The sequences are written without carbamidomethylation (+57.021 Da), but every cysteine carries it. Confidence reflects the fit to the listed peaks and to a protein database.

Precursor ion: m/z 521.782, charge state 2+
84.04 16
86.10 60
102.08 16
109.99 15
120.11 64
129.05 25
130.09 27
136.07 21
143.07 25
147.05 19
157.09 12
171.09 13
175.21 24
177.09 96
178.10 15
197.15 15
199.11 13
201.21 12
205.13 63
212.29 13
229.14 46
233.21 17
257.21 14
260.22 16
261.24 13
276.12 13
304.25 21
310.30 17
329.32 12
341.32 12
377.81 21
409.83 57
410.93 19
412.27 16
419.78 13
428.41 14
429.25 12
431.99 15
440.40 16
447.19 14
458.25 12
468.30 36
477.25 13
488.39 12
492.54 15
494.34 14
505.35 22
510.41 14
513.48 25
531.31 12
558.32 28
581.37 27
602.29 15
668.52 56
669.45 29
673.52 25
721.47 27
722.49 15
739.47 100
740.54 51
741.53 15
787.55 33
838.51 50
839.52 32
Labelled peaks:
mz,ion
86.10,Imm-L/I
120.11,Imm-F
130.09,y1-NH3
136.07,Imm-Y
147.05,y1
177.09,a2
205.13,b2
276.12,a3
304.25,b3
310.30,y2
419.78,y8++
468.30,y4
581.37,y5
668.52,y6
669.45,y6 M+1
721.47,y7-H2O
722.49,y7-H2O M+1
739.47,y7
740.54,y7 M+1
838.51,y8
839.52,y8 M+1
Candidate sequences:
#1 GFVASLGTYK - near certain
Calculated monoisotopic mass: 1041.5495 Da | Share of listed intensity explained: 52% | Bond coverage: 7 of 9 | Species: Toxoplasma gondii | Observed mass: 1041.549 Da

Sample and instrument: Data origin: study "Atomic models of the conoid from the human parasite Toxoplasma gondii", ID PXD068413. Species sampled: Toxoplasma gondii. The protease here was trypsin. Note that the instrument was Orbitrap Eclipse. Fragments were measured at unit resolution, so match them within 0.5 m/z.